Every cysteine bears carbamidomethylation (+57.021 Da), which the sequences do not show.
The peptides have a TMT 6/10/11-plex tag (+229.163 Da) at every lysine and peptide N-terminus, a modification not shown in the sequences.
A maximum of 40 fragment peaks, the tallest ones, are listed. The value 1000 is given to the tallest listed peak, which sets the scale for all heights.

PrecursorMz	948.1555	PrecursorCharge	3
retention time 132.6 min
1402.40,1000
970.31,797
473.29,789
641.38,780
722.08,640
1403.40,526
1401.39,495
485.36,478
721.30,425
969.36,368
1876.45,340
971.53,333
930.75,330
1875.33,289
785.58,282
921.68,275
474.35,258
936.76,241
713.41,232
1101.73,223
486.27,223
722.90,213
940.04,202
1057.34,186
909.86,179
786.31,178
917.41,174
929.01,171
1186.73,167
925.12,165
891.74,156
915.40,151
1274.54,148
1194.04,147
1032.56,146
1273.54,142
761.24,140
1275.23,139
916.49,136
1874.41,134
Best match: EPFELGELEQPNGGFPCAPAPK
ID confidence: 0.90
Mods: only the fixed ones
Elemental formula: C123[13C]8H198N28[15N]2O38S
Calculated mass: 2841.4413 Da
Precursor mass error: +1.2 ppm
Backbone bonds with an ion: 6 of 21
Residues whose order the peaks leave open: E1-P2, F3-E9, P11-F15, P16-A18, P19-A20, P21-K22
Annotated peaks: {"473.29": "y2", "641.38": "y4", "1401.39": "b10", "485.36": "y7 2+", "721.30": "y12 2+", "969.36": "y7", "785.58": "y13 2+", "474.35": "y2 iso1", "1101.73": "b18 2+", "1194.04": "y20 2+", "1273.54": "b9"}

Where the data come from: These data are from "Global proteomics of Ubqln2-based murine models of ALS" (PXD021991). Species in the dataset: Homo sapiens and Mus musculus. Experimental condition: material: hippocampus; tmt channels: Ubqln2 knockout and wild type littermates mixed; method: TMT10-plex SPS-MS3, Orbitrap Fusion; fraction: 2. The digestion used trypsin. Fragmentation by CID. Fragment m/z values are accurate only to about 0.5.